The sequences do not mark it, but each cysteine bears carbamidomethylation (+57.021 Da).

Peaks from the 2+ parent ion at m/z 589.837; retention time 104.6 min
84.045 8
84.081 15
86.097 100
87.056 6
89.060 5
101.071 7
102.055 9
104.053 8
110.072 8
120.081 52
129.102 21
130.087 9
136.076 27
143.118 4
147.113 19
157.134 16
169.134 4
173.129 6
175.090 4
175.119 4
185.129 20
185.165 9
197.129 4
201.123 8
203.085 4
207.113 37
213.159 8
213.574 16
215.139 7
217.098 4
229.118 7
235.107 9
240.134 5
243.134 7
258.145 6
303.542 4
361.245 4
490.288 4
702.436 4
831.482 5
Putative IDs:
1. SFLEIVETLK - 99%
Mods: none; Matched intensity: 70%; Backbone bonds with an ion: 6 of 9; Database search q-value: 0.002; Measured neutral mass: 1177.659 Da; Residues the ladder does not order: S1-F2, I5-V6, T8-L9
Peak annotations: Imm-E-H2O at 84.045 | Imm-K-NH3 at 84.081 | Imm-L/I at 86.097 | Imm-E at 102.055 | Imm-F at 120.081 | y1-H2O at 129.102 | y1-NH3 at 130.087 | y1 at 147.113 | int(IV-CO) at 185.165 | int(TL-H2O) at 197.129 | int(VE-CO) at 201.123 | a2 at 207.113 | int(IV) at 213.159 | int(TL) at 215.139 | b2-H2O at 217.098 | int(VE) at 229.118 | b2 at 235.107 | int(LE) at 243.134 | y3 at 361.245 | y4 at 490.288 | y6 at 702.436 | y7 at 831.482

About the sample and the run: Sample species: Staphylococcus aureus. Experimental condition: strain: SA191REV (sequence type 239); material: cells; medium: LB. Enzyme: trypsin. Acquisition was done on Q Exactive HF.